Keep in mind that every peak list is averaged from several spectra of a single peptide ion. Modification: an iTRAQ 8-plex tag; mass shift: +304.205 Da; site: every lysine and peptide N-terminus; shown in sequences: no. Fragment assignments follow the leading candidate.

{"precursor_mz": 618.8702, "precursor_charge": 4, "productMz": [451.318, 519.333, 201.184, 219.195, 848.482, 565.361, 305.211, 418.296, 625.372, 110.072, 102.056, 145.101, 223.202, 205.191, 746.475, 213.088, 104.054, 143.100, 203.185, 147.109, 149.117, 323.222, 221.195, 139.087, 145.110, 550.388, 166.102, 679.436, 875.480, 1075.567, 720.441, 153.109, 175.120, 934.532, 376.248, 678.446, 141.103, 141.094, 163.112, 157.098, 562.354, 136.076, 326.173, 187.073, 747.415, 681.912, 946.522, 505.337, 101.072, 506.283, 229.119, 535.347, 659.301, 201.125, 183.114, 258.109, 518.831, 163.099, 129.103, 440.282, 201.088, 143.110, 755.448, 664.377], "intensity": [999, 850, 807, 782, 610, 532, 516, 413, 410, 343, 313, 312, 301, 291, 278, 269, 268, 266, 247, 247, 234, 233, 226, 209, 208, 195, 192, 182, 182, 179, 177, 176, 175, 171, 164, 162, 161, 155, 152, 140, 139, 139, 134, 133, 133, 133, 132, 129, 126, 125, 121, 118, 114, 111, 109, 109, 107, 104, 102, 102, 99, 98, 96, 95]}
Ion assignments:
451.32  y1+ +K
565.36  y2+ +N
678.45  y3+ +I
506.28  b2+ +SN
519.33  b4++ +VK
625.37  b6++ +PD
681.91  b7++ +L
755.45  b8++ +F
848.48  b10++ +AD
326.17  int(PDL)
659.30  int(PDLFAD)
305.21  intact tag
Suggested sequence: SNVKPDLFADVINK, 0.99
Modifications: only the fixed ones
Elemental formula: C91[13C]21H186N27[15N]3O31
Calculated monoisotopic mass: 2471.4516 Da
Intensity explained: 30%
Cleavages seen: 9 of 13
Source protein: Cytochrome bo(3) ubiquinol oxidase subunit 2 (cyoA, P0ABJ1)
Protein positions: 267-280
Order not shown by the fragments: S1-N2, V3-K4, P5-D6, A9-D10

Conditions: The origin of the sample is Escherichia coli. Fragmentation used: HCD.